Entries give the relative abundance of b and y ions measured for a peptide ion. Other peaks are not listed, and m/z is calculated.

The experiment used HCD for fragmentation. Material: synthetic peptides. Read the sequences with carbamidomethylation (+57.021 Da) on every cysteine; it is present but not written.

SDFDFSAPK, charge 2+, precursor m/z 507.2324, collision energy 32
147.113 → 11 y1,
203.066 → 52 b2,
244.166 → 100 y2,
315.203 → 21 y3,
350.135 → 8 b3,
402.235 → 22 y4,
406.203 → 6 y7++,
465.162 → 6 b4,
549.303 → 58 y5,
664.330 → 70 y6,
811.398 → 84 y7,
926.425 → 12 y8

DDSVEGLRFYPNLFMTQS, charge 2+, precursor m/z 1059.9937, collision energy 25
234.108 → 37 y2,
318.093 → 5 b3,
335.156 → 52 y3,
466.197 → 27 y4,
613.265 → 18 y5,
697.323 → 14 b12++,
716.310 → 6 b7,
726.349 → 4 y6,
753.865 → 49 b13++,
827.399 → 48 b14++,
872.411 → 12 b8,
892.919 → 20 b15++,
937.445 → 55 y8,
943.443 → 29 b16++,
1007.472 → 7 b17++,
1019.479 → 15 b9,
1100.508 → 6 y9,
1182.543 → 100 b10,
1393.638 → 9 b12,
1506.722 → 13 b13

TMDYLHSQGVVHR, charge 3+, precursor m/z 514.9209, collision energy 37
175.119 → 75 y1,
233.095 → 8 b2,
312.178 → 8 y2,
381.168 → 4 b6++,
411.246 → 11 y3,
460.246 → 44 y8++,
510.315 → 5 y4,
516.789 → 4 y9++,
567.336 → 29 y5,
598.320 → 6 y10++,
655.834 → 14 y11++,
695.395 → 28 y6,
721.354 → 5 y12++,
782.427 → 100 y7,
919.486 → 49 y8,
1032.570 → 6 y9

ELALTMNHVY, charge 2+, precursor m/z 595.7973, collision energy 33
182.081 → 17 y1,
243.134 → 64 b2,
281.150 → 6 y2,
314.171 → 43 b3,
382.673 → 4 y6++,
418.208 → 33 y3,
427.255 → 4 b4,
532.251 → 25 y4,
663.292 → 34 y5,
764.340 → 100 y6,
877.424 → 36 y7,
948.461 → 55 y8